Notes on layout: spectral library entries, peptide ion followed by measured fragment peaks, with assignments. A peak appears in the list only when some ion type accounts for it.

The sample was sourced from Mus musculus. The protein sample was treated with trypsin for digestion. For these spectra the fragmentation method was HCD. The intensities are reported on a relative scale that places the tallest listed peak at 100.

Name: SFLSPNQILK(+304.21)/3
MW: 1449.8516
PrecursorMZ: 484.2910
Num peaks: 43
120.081 15 imm F
157.097 2 internal-SP-CO
167.082 2 internal-SP-H2O
173.129 1 internal-LS-CO
184.108 2 internal-PN-CO
185.092 2 internal-SP
201.124 4 internal-LS
207.113 68 a2
212.103 15 internal-PN
235.108 21 b2
243.109 3 internal-NQ
281.125 1 internal-SPN-H2O
282.706 4 y2++
299.135 3 internal-SPN
305.215 3 whole tag
340.162 22 internal-PNQ
348.192 7 b3
412.220 1 internal-LSPN
417.214 3 b4-H2O
427.194 8 internal-SPNQ
435.224 8 b4
451.320 73 y1
453.246 4 internal-PNQI
500.312 2 y6-NH3++
508.826 5 y6++
514.266 1 b5-H2O
532.278 3 b5
546.394 1 y2-H2O
552.342 1 y7++
564.403 100 y2
628.310 1 b6-H2O
646.320 3 b6
677.489 16 y3
746.384 2 a7
756.368 6 b7-H2O
757.352 4 b7-NH3
774.379 12 b7
788.521 2 y4-NH3
805.548 3 y4
869.451 1 b8-H2O
870.438 1 b8-NH3
887.458 2 b8
919.591 1 y5
Match confidence: almost certain

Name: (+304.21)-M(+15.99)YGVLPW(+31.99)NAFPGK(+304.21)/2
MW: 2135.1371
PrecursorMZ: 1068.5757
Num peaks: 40
157.097 3 internal-GV
159.092 4 imm W
305.215 6 whole tag
316.129 3 internal-PW(+31.99)
430.172 4 internal-PW(+31.99)N
451.319 10 y1
452.250 8 b1
501.208 7 internal-PW(+31.99)NA
508.342 4 y2
551.315 6 b2-CH4SO
605.394 100 y3
608.336 10 b3-CH4SO
615.313 4 b2
648.277 3 internal-PW(+31.99)NAF
672.334 8 b3
707.404 28 b4-CH4SO
743.408 9 a4
752.463 19 y4
771.403 22 b4
820.489 38 b5-CH4SO
823.501 6 y5
856.489 3 a5
884.486 36 b5
937.542 3 y6
1036.576 28 precursor-CH4SO++
1138.583 3 y7-NH3
1155.611 2 y7
1235.638 2 y8-NH3
1249.654 5 b8-CH4SO
1252.666 39 y8
1313.651 3 b8
1320.692 7 b9-CH4SO
1365.751 9 y9
1384.688 9 b9
1467.762 12 b10-CH4SO
1503.758 2 a10
1514.728 2 b10-NH3
1521.839 6 y11
1531.758 10 b10
1684.899 3 y12
Match confidence: highly likely

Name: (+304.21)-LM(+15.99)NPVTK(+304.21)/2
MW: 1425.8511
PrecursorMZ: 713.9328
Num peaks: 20
305.214 3 whole tag
390.303 4 a1
418.298 9 b1
451.320 7 y1
501.336 3 b2-CH4SO
552.368 8 y2
565.334 3 b2
615.378 6 b3-CH4SO
679.377 7 b3
681.934 100 precursor-CH4SO++
704.926 2 precursor-H2O++
705.419 4 precursor-NH3++
748.489 19 y4
811.500 4 b5-CH4SO
862.533 6 y5
875.498 4 b5
912.546 2 b6-CH4SO
945.569 7 y6-CH4SO
976.547 2 b6
1009.565 3 y6
Match confidence: almost certain

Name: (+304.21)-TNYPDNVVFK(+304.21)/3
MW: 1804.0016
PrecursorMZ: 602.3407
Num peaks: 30
120.081 18 imm F
136.076 40 imm Y
185.092 5 internal-PD-CO
186.124 8 internal-NV-CO
213.087 27 internal-PD
214.119 6 internal-NV
299.698 2 y2++
305.213 6 whole tag
327.130 51 internal-PDN
376.150 1 internal-YPD
406.262 7 b1
426.198 8 internal-PDNV
451.320 50 y1
492.312 2 a2
502.296 3 b2-H2O
520.306 48 b2
598.390 89 y2
655.375 33 a3
666.346 1 b3-NH3
683.370 100 b3
697.458 41 y3
796.527 2 y4
878.427 1 b5-NH3
895.450 22 b5
896.453 24 b5 M+1
981.497 3 a6
982.501 3 a6 M+1
1009.492 26 b6
1108.557 3 b7
1109.566 3 b7 M+1
Match confidence: almost certain

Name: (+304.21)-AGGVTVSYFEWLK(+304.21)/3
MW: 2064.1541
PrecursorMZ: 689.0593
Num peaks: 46
120.081 26 imm F
136.076 54 imm Y
159.092 49 imm W
223.108 5 internal-SY-CO
249.123 3 internal-FE-CO
251.103 4 internal-SY
277.118 14 internal-FE
283.144 7 internal-YF-CO
288.135 1 internal-EW-CO
298.119 2 internal-EW-H2O
305.214 4 whole tag
311.139 4 internal-YF
316.129 2 internal-EW
367.232 3 y3-NH3++
376.251 5 b1
398.171 3 internal-SYF
433.273 2 b2
440.182 3 internal-YFE
451.320 100 y1
463.198 2 internal-FEW
490.295 8 b3
527.214 2 internal-SYFE
561.368 4 a4
564.404 58 y2
589.363 31 b4
672.400 14 b5-H2O
750.483 34 y3
761.484 3 a6
771.468 8 b6-H2O
789.479 20 b6
848.518 1 a7
858.500 44 b7-H2O
861.516 4 y4-H2O
876.511 25 b7
879.526 15 y4
1011.577 3 a8
1021.563 11 b8-H2O
1026.594 8 y5
1039.574 13 b8
1158.649 1 a9
1186.642 6 b9
1189.656 1 y6
1276.693 1 y7
1277.695 1 y7 M+1
1287.692 2 a10
1315.687 26 b10
Match confidence: almost certain

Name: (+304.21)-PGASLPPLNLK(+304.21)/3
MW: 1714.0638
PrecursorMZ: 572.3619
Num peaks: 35
167.118 3 internal-PP-CO
183.149 11 internal-LP-CO
195.113 5 internal-PP
200.139 5 internal-LN-CO
211.144 7 internal-LP
228.135 3 internal-LN
305.214 11 whole tag
308.197 11 internal-LPP
325.187 9 internal-PLN
422.240 15 internal-PPLN
436.283 4 y5-NH3++
438.272 2 internal-PLNL
444.796 16 y5++
451.321 59 y1
459.289 7 b2
484.809 9 y6-NH3++
493.323 98 y6++
502.332 6 a3
530.327 23 b3
535.325 6 internal-PPLNL
564.405 27 y2
589.364 10 a4
599.349 49 b4-H2O
617.359 100 b4
661.422 4 y3-NH3
678.448 40 y3
702.448 28 a5
712.433 31 b5-H2O
730.443 89 b5
774.504 2 y4-NH3
791.533 15 y4
871.562 5 y5-NH3
888.585 34 y5
968.613 2 y6-NH3
985.639 10 y6
Match confidence: almost certain